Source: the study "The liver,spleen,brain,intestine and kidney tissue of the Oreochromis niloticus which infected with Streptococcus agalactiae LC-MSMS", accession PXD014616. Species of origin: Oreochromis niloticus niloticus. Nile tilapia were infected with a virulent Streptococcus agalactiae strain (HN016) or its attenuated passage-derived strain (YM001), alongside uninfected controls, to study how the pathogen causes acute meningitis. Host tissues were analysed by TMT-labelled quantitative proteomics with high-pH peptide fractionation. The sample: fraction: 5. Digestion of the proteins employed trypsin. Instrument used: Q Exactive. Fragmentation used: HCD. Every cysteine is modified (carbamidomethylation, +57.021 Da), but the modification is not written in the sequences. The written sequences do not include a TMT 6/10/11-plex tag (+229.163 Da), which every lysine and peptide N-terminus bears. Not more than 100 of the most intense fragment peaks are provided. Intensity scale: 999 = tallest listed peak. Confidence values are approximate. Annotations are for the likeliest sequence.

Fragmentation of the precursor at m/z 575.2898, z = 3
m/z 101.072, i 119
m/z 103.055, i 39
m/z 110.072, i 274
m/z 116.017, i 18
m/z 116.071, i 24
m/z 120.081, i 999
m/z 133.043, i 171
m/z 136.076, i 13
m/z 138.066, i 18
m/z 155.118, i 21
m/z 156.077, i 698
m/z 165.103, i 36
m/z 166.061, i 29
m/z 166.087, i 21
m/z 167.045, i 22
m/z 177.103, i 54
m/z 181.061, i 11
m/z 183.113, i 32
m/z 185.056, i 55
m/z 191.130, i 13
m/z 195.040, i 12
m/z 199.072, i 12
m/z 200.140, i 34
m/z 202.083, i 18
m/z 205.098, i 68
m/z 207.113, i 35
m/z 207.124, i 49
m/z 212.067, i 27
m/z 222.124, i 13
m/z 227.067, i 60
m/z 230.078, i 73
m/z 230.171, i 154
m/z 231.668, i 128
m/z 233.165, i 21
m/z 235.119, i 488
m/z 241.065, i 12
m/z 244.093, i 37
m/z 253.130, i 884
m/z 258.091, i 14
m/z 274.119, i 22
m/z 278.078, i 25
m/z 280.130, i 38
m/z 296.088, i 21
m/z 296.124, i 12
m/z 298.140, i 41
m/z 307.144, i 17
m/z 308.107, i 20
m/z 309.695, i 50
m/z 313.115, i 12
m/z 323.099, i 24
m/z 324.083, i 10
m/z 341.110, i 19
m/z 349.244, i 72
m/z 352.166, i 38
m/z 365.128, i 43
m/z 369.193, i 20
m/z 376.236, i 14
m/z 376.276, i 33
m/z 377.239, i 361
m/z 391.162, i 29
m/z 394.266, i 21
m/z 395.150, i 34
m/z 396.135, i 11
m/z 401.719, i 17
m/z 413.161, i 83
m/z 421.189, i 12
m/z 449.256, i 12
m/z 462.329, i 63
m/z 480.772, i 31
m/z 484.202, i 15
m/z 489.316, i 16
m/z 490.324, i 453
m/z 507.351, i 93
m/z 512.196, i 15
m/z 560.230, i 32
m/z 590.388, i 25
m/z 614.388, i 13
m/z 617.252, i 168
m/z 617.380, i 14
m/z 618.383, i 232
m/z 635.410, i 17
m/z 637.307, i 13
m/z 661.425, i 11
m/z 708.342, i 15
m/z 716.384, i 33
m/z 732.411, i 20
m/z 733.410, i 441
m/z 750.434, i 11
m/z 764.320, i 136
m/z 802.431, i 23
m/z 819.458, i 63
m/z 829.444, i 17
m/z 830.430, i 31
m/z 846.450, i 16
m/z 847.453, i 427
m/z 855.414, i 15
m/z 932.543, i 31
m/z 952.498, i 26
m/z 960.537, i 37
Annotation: y1 at 156.077, y2 at 253.130, y3 at 413.161, y4 at 560.230, y5 at 617.252, y6 at 764.320, b1 at 377.239, b2 at 490.324, b3 at 618.383, b4 at 733.410, b5 at 847.453, b6 at 960.537, y1-H2O at 138.066, y2-H2O at 235.119, y3-H2O at 395.150, b4-NH3 at 716.384, b5-H2O at 829.444, b5-NH3 at 830.430, a1 at 349.244, a2 at 462.329, a3 at 590.388, a5 at 819.458, a6 at 932.543, internal FG-CO at 177.103, internal DN-CO at 202.083, internal FG at 205.098, internal DN at 230.078, internal QD at 244.093, internal CP at 258.091, internal FC at 308.107, internal FGF at 352.166, internal GFC at 365.128, internal FGFC at 512.196, immonium Q at 101.072, immonium H at 110.072, immonium F at 120.081, immonium C(cam) at 133.043, intact tag at 230.171
Putative peptide: FIQDNIFGFCPH
Probability: 0.99
Mods: only the fixed ones
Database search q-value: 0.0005
Observed mass: 1722.848 Da
Specificity: one end was not made by the enzyme